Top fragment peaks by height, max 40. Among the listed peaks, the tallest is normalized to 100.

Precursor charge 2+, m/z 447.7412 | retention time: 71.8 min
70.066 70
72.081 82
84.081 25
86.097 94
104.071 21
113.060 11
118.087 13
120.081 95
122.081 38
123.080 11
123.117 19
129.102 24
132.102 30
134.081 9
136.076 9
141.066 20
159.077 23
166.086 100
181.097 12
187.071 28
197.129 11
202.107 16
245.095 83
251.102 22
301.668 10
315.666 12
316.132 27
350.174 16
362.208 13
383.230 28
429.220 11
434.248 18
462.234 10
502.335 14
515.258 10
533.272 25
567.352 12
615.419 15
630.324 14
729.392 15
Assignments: y1 166.086; imm. F 120.081; imm. V 72.081; imm. P 70.066; b2 187.071; b3-H2O 316.132; b5 533.272; imm. K-NH3 84.081; a2 159.077; b7 729.392; b6 630.324; y3 362.208; b6^2 315.666; int. PV 197.129; b5-H2O 515.258; b4 462.234
Best match: ADFKAPVF
Probability correct: 0.99
Other contenders: -
Elemental formula: C44H63N9O11; Theoretical neutral mass: 893.4647 Da; Share of listed intensity explained: 50%; Cleavages seen: 5 of 7; Measured neutral mass: 893.468 Da; Residues the ladder does not order: A1-D2, F3-K4

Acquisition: Sampled organism(s): Homo sapiens. Sample conditions: strain: HMy2.C1R transfected with HLA-B*40:02; material: B lymphoblastoid cells; extract: HLA class I-bound peptides (W6/32 immunoaffinity, acid elution). Digestion protocol: none (no protease). Note that the data were acquired on Q Exactive with HCD fragmentation.